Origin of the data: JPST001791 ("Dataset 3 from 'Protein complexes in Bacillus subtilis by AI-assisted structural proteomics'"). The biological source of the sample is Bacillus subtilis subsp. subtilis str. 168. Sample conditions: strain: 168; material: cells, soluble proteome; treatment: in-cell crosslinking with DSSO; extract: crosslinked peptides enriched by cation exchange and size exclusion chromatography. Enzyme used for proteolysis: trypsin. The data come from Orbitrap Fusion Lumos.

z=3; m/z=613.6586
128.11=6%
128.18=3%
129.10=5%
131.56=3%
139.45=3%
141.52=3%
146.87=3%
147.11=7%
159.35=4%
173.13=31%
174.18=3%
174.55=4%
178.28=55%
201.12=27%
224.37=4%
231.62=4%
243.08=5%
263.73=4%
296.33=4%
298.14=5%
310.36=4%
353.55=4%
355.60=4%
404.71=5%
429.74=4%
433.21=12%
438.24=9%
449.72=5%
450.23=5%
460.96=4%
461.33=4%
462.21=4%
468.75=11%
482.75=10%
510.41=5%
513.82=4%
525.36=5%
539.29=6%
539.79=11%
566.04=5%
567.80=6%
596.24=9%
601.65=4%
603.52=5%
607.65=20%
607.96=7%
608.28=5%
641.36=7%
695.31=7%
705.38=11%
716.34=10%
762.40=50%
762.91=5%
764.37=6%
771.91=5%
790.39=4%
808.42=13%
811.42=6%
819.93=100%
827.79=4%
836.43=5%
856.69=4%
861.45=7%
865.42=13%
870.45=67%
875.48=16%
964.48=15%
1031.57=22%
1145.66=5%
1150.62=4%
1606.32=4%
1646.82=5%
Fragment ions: y1 147.11, y6 705.38, y7 762.40, y8 875.48, y8++ 438.24, y10 1031.57, y12++ 641.36, y15++ 819.93, y16++ 870.45, b2 201.12, b6 695.31, b8 865.42, b8++ 433.21, b9 964.48, b9++ 482.75, b10++ 539.29, b11++ 567.80, b15++ 790.39, y1-H2O 129.10, y15-NH3++ 811.42, y16-H2O++ 861.45, b3-H2O 298.14, a2 173.13, prec-H2O+++ 607.65
Interpretation: VTDNQHIGVIGTENTIK (very strong)
Error: +0.3 ppm; Protein match: Glutamate racemase 1 (racE, P94556); Location: 107-123; Taxon: Bacillus subtilis; Residues the ladder does not order: D3-Q5, T12-T15